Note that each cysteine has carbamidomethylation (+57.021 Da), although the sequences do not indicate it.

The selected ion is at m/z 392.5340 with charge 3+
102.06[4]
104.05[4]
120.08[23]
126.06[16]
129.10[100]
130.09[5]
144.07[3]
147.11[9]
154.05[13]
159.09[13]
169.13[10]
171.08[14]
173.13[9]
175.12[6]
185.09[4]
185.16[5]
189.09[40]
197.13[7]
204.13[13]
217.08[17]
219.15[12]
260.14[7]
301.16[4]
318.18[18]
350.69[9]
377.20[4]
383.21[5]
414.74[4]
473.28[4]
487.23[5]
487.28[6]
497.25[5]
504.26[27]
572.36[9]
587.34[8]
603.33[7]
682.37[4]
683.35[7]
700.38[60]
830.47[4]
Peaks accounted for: [(102.06, "imm E"), (104.05, "imm M"), (129.10, "y1-H2O"), (130.09, "y1-NH3"), (147.11, "y1"), (159.09, "imm W"), (169.13, "internal PV-CO"), (189.09, "a2"), (197.13, "internal PV"), (204.13, "y2"), (217.08, "b2"), (260.14, "internal MK"), (318.18, "y3"), (350.69, "y6++"), (383.21, "internal PVW"), (414.74, "y7++"), (487.23, "y4-NH3"), (497.25, "internal PVWN"), (504.26, "y4"), (603.33, "y5"), (683.35, "y6-NH3"), (700.38, "y6")]
Matches:
* SEMKPVWNGK: 99%
PTMs: none; Calculated monoisotopic mass: 1174.5805 Da; Explained intensity: 72%; Protein's organism: Vibrio cholerae; Neutral mass: 1174.580 Da

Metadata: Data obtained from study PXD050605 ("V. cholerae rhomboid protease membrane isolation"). The sample was taken from Vibrio cholerae O1 biovar El Tor str. N16961. Sample conditions: strain: N16961; material: membrane fraction; fraction: gel band 10. Protease used: trypsin. These spectra were measured on Orbitrap Fusion Lumos.